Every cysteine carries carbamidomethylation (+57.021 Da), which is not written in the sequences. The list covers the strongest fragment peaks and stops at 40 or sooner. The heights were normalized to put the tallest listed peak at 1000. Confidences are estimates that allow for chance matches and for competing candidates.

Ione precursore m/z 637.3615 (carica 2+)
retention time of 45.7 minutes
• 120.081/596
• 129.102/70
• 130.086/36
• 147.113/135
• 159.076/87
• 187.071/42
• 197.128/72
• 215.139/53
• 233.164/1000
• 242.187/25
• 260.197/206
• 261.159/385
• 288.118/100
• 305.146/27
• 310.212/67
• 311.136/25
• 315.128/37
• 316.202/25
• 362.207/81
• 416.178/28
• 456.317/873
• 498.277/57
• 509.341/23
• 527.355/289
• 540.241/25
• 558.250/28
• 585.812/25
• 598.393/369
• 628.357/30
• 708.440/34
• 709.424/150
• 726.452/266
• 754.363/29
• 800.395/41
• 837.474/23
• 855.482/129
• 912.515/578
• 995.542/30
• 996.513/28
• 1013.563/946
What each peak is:
y_1 +K: 147.113
y_2 +L: 260.197
y_4 +PV: 456.317
y_5 +A: 527.355
y_6 +A: 598.393
y_7 +Q: 726.452
y_9 +GE: 912.515
y_10 +T: 1013.563
b_2 +FL: 261.159
b_3 +T: 362.207
y_1-18: 129.102
y_1-17: 130.086
y_2-18: 242.187
y_7-17: 709.424
y_10-18(2+): 498.277
b_8-18: 800.395
b_10-18: 996.513
a_2: 233.164
p-18(2+): 628.357
internal TG: 159.076
internal GE: 187.071
internal PV: 197.128
internal LT: 215.139
internal TGE: 288.118
internal PVL: 310.212
internal GEQ: 315.128
internal TGEQ: 416.178
immonium F: 120.081
Sequence: FLTGEQAAPVLK
Certainty: very high, 99%
Alternative assignments: n/a
Chemical formula: C59H96N14O17; Precursor mass error: +0.5 ppm; Explained intensity: 94%; Protein: Endocytosis protein 3 (SMACR_01000, A0A8S8ZLS1); Location: 26-37; Species: Sordaria macrospora; Neutral mass: 1272.708 Da

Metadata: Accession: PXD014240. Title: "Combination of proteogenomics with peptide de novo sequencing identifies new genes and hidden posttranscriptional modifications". Source species: Sordaria macrospora. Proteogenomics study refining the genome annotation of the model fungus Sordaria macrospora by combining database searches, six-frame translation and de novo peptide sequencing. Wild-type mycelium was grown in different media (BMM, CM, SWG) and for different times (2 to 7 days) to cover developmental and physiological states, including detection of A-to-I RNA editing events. Sample conditions: strain: R19027 (wild type); genotype: wild type; genome: PRJNA391581; material: mycelium; time: 7 days; medium: BMM liquid medium; method: trypsin digestion, pH 8. Cleaved with trypsin.